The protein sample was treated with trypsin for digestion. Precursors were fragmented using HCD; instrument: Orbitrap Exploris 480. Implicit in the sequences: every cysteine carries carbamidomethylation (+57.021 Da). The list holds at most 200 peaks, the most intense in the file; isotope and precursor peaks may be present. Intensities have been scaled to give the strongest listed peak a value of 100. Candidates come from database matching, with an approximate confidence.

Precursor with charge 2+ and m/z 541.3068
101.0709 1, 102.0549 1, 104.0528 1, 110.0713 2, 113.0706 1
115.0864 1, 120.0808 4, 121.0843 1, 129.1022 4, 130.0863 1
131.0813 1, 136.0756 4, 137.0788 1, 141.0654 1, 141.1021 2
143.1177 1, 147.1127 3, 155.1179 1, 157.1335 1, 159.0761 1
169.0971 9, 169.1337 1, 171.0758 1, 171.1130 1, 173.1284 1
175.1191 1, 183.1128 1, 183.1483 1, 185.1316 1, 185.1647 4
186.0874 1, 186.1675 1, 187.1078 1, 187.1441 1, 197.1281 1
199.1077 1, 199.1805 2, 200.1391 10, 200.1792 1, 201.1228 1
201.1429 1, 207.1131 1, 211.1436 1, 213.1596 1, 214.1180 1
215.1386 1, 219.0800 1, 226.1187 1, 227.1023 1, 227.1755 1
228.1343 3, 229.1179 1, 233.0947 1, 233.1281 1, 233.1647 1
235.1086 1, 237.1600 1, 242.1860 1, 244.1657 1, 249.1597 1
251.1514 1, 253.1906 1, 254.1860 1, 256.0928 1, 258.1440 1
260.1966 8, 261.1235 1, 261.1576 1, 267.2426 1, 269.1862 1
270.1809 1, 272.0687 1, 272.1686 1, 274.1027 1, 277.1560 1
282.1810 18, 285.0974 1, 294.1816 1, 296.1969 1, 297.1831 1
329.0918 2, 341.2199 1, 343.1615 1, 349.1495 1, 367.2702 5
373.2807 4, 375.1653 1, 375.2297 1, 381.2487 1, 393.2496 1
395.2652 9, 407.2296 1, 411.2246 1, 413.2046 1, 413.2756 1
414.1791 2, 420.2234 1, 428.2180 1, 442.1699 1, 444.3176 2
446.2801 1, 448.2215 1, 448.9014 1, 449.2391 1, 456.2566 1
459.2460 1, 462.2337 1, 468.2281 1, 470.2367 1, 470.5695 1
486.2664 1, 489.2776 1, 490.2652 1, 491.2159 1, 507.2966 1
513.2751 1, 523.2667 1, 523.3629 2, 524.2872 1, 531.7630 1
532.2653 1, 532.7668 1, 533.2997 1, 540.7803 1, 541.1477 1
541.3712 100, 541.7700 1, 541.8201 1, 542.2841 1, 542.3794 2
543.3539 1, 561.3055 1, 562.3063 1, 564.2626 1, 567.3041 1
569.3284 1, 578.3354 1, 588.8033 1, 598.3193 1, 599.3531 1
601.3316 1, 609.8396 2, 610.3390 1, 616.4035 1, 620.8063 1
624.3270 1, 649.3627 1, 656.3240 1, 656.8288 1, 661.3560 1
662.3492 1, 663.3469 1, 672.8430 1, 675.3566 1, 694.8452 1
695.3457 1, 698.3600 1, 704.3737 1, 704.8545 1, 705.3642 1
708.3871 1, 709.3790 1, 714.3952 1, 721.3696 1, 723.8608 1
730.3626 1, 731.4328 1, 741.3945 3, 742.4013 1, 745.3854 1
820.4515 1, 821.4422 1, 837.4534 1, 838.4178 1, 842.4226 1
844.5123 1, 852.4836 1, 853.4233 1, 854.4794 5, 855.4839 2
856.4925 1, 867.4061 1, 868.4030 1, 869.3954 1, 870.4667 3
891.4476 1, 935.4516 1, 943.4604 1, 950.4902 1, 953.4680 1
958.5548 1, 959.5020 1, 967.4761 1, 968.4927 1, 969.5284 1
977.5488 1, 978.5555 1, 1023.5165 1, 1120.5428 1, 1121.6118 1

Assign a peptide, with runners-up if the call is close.
NILYANVFK
ID confidence: 99%
Could also be: -

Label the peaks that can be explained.
200.14 (a2+) | 854.48 (y7+) | 129.10 (y1-H2O+) | 136.08 (Y immonium) | 120.08 (F immonium) | 147.11 (y1+) | 228.13 (b2+) | 741.39 (y6+) | 855.48 (y7+ 13C) | 130.09 (y1-NH3+) | 486.27 (b4-H2O+) | 578.34 (y5+) | 561.31 (y5-NH3+) | 294.18 (y2+) | 742.40 (y6+ 13C) | 341.22 (b3+) | 507.30 (y4+) | 562.31 (y5-NH3+ 13C) | 121.08 (F immonium 13C) | 448.22 (internal YANV) | 349.15 (internal YAN) | 201.14 (a2+ 13C) | 462.23 (internal LYAN) | 393.25 (y3+) | 856.49 (y7+ 13C2) | 277.16 (y2-NH3+) | 137.08 (Y immonium 13C) | 490.27 (y4-NH3+) | 837.45 (y7-NH3+)
Probable second peptide in the scan: ASDMPYNIDLKDLK (3+, m/z 541.61): 159.08 (b2+) | 260.20 (y2+) | 274.10 (b3+) | 616.40 (y5+) | 731.43 (y6+) | 844.51 (y7+) | 958.55 (y8+)